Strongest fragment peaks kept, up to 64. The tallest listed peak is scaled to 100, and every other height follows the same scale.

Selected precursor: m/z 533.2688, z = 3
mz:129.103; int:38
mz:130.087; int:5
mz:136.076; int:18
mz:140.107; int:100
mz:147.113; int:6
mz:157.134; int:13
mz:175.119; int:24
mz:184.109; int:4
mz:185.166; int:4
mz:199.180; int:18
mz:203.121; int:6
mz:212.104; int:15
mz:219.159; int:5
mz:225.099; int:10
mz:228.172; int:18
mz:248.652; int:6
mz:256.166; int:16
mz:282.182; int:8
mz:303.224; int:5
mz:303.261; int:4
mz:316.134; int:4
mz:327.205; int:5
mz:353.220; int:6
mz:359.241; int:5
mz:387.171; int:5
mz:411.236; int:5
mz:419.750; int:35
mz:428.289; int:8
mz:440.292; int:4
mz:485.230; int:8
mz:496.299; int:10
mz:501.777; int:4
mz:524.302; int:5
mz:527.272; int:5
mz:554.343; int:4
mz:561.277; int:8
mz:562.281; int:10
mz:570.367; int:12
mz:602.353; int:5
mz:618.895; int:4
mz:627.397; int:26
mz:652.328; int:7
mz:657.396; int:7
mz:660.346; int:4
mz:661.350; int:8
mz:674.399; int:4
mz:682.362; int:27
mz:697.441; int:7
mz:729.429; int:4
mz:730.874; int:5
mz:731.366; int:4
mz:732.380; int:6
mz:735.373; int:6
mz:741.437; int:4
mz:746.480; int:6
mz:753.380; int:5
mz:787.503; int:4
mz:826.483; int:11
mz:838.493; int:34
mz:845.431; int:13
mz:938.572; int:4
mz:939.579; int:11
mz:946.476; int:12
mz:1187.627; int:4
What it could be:
  HSWGK(+56.03)TYGEHK(+56.03)R (90%)
Mods: propionylation on K5 and propionylation on K11 | Molecular formula: C72H104N22O20 | Monoisotopic mass: 1596.7797 Da | Error: +3.0 ppm | Order taken from the database: G4-K5, G8-E9
Fragment assignments:
136.076 → Imm-Y
175.119 → y1
225.099 → b2
248.652 → y3++
359.241 → y2
496.299 → y3
527.272 → precursor-H2O+++
652.328 → b5
682.362 → y5
730.874 → y11++
753.380 → b6
845.431 → y6
946.476 → y7
1187.627 → y9

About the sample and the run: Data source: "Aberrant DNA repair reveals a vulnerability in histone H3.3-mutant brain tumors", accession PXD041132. The specimen is from Homo sapiens. Sample details: strain: U2OS; material: cells (histone gel bands from total extract). The digest was prepared with trypsin. Instrument: Q Exactive HF (fragmentation by HCD).